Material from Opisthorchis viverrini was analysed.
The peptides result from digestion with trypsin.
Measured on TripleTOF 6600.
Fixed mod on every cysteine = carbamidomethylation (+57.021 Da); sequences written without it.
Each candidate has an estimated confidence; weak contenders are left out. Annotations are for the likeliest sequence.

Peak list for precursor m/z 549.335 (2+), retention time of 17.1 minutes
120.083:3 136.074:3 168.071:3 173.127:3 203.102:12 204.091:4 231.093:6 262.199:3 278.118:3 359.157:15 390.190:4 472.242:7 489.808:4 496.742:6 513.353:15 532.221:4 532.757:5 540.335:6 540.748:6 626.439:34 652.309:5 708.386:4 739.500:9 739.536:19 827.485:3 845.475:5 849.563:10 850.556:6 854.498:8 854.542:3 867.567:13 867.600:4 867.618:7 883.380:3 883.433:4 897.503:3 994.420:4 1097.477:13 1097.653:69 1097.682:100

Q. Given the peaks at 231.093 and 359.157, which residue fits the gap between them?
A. The separation is 128.064, consistent with glutamine (Q) at residue mass 128.059.

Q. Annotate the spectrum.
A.
1097.682  prec
626.439  y(5)
739.536  y(6)
359.157  b(3)
513.353  y(4)
867.567  y(7)
203.102  a(2)
854.498  b(7)
472.242  b(4)
540.335  prec-18^2
231.093  b(2)
850.556  y(7)-17
489.808  y(8)-18^2

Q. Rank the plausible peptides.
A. TEQIIIRPK, probability 99%